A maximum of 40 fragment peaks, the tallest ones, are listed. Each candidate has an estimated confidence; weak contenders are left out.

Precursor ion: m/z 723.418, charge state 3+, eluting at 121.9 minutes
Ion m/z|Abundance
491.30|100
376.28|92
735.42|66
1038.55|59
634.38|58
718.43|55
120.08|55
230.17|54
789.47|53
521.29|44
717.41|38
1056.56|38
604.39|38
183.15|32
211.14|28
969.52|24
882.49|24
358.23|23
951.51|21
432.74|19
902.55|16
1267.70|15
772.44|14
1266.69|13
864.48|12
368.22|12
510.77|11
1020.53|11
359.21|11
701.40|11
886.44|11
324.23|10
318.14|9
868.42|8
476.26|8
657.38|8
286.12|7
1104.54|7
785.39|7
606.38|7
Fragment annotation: 491.30 (y2), 376.28 (y1), 735.42 (b4), 1038.55 (b7-H2O), 634.38 (b3), 718.43 (y4), 120.08 (immonium F), 230.17 (tag ion), 789.47 (y5), 521.29 (b2), 717.41 (y11(2+)), 1056.56 (b7), 604.39 (y3), 183.15 (PL-CO internal), 211.14 (PL internal), 969.52 (b6), 882.49 (b5), 358.23 (b1), 951.51 (b6-H2O), 902.55 (y6), 1267.70 (b9 M+1), 772.44 (y5-NH3), 1266.69 (b9), 864.48 (b5-H2O), 701.40 (y4-NH3), 324.23 (PLL internal), 606.38 (a3)
Call: (tmt)-QYITFSSPLLANIDK(tmt)
Reliability: 0.99
Modifications: a TMT 6/10/11-plex tag on the N-terminus and a TMT 6/10/11-plex tag on K15
Backbone bonds with an ion: 13 of 14
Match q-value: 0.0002
Protein's organism: Drosophila melanogaster
Stretches of unproven order: P8-L9

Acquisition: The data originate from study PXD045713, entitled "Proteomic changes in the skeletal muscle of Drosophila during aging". Sampled organism(s): Drosophila melanogaster. The sample: run type: fraction series; strain: w1118; material: thorax (skeletal muscle), male; mixed conditions: age 1 week and 8 weeks; fraction: 10. Enzyme used for proteolysis: trypsin. Acquisition details: instrument Orbitrap Fusion, fragmentation HCD.